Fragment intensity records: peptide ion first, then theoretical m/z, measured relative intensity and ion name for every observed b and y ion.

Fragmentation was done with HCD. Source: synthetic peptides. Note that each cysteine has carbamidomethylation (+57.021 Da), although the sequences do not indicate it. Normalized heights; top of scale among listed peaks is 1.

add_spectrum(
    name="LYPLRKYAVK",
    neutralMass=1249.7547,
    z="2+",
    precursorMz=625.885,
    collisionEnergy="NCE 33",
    mz=[487.811, 974.615, 147.113, 569.343, 1104.656, 1005.588, 246.181, 277.155, 317.218, 877.562, 934.551, 552.832, 1137.678, 480.282, 608.377, 771.488],
    intensity=[1.00, 0.85, 0.53, 0.18, 0.14, 0.11, 0.10, 0.10, 0.06, 0.04, 0.04, 0.04, 0.03, 0.03, 0.03, 0.02],
    ann=["y8 2+", "y8", "y1", "y9 2+", "b9", "b8", "y2", "b2", "y3", "y7", "b7", "b9 2+", "y9", "y4", "y5", "b6"]
)

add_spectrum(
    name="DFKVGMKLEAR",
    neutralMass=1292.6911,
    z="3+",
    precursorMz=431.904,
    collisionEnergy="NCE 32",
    mz=[488.283, 175.119, 452.258, 375.199, 246.156, 516.305, 402.723, 804.440, 616.378, 308.692, 547.287, 490.266, 903.508, 589.839, 244.645, 374.213, 806.423, 747.418, 391.198, 403.715, 263.103],
    intensity=[1.00, 0.85, 0.77, 0.68, 0.68, 0.67, 0.43, 0.35, 0.33, 0.17, 0.14, 0.12, 0.12, 0.09, 0.08, 0.07, 0.06, 0.05, 0.05, 0.05, 0.04],
    ann=["y4", "y1", "y8 2+", "y3", "y2", "y9 2+", "y7 2+", "y7", "y5", "y5 2+", "b5", "b4", "y8", "y10 2+", "y4 2+", "y6 2+", "b7", "y6", "b3", "b7 2+", "b2"]
)

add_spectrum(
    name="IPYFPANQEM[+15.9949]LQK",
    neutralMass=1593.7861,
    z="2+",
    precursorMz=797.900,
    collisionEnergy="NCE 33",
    mz=[1074.525, 211.144, 374.207, 537.766, 521.276, 611.300, 1221.593, 741.358, 1384.657, 906.435, 535.291, 977.472, 147.113, 664.333, 275.171, 388.255, 792.392, 1060.510, 1207.545, 1481.709, 689.366, 803.409, 931.467, 618.329, 489.240],
    intensity=[1.00, 0.43, 0.38, 0.29, 0.25, 0.22, 0.20, 0.14, 0.13, 0.10, 0.10, 0.10, 0.08, 0.06, 0.06, 0.05, 0.05, 0.04, 0.03, 0.03, 0.02, 0.02, 0.02, 0.01, 0.01],
    ann=["y9", "b2", "b3", "y9 2+", "b4", "y10 2+", "y10", "y12 2+", "y11", "y7", "y4", "y8", "y1", "y5", "y2", "y3", "y6", "b9", "b10", "y12", "b6", "b7", "b8", "b5", "y8 2+"]
)

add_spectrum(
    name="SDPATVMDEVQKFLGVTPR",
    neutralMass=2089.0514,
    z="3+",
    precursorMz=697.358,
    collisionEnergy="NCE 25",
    mz=[860.459, 944.503, 760.401, 809.935, 529.309, 895.977, 642.393, 203.066, 694.880, 789.462, 571.272, 572.846, 371.156, 472.204, 373.219, 637.367, 459.282, 472.288, 300.119, 702.313, 781.382, 1045.615, 523.311, 1173.509, 724.840, 946.382, 1448.673],
    intensity=[1.00, 0.76, 0.64, 0.53, 0.46, 0.32, 0.17, 0.16, 0.14, 0.09, 0.07, 0.07, 0.07, 0.07, 0.06, 0.06, 0.06, 0.05, 0.05, 0.04, 0.03, 0.02, 0.02, 0.02, 0.02, 0.02, 0.02],
    ann=["y15 2+", "y17 2+", "y13 2+", "y14 2+", "y5", "y16 2+", "y6", "b2", "y12 2+", "y7", "b6", "y10 2+", "b4", "b5", "y3", "y11 2+", "y8 2+", "y4", "b3", "b7", "b14 2+", "y9", "y9 2+", "b11", "b13 2+", "b9", "b13"]
)

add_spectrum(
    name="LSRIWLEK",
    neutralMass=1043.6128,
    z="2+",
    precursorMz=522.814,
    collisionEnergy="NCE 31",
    mz=[898.515, 769.472, 147.113, 656.388, 276.155, 389.239, 357.224, 328.698, 931.536, 575.319, 470.309, 466.272, 688.403, 385.240, 449.761, 201.123, 844.504, 422.756],
    intensity=[1.00, 0.81, 0.63, 0.47, 0.28, 0.12, 0.11, 0.10, 0.09, 0.08, 0.08, 0.07, 0.04, 0.04, 0.03, 0.03, 0.03, 0.01],
    ann=["b7", "b6", "y1", "b5", "y2", "y3", "b3", "b5 2+", "y7", "y4", "b4", "y7 2+", "y5", "b6 2+", "b7 2+", "b2", "y6", "y6 2+"]
)